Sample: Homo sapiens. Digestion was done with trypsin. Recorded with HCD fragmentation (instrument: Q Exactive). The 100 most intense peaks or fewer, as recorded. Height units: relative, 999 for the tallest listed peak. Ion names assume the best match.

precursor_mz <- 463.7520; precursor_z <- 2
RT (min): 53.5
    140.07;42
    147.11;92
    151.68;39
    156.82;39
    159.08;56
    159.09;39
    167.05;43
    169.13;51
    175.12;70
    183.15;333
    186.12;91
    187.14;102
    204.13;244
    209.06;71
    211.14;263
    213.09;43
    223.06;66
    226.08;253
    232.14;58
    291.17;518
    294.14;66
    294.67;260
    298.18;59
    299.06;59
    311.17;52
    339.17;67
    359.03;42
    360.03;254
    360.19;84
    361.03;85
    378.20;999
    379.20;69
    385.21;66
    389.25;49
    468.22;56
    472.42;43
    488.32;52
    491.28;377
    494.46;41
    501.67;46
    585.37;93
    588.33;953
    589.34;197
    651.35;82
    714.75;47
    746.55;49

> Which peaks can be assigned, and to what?
ion	m/z
y_1	147.11
internal LP-CO	183.15
y_2-H2O	186.12
y_2	204.13
b_2-NH3	209.06
internal LP	211.14
b_2	226.08
y_3	291.17
y_6^2	294.67
internal PLS	298.18
a_3	311.17
b_3	339.17
y_4-H2O	360.19
y_4	378.20
y_4 isotope	379.20
internal PLSS	385.21
y_5	491.28
y_6	588.33
y_6 isotope	589.34

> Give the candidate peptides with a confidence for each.
(pyro)-QNLPLSSGK, probability 0.99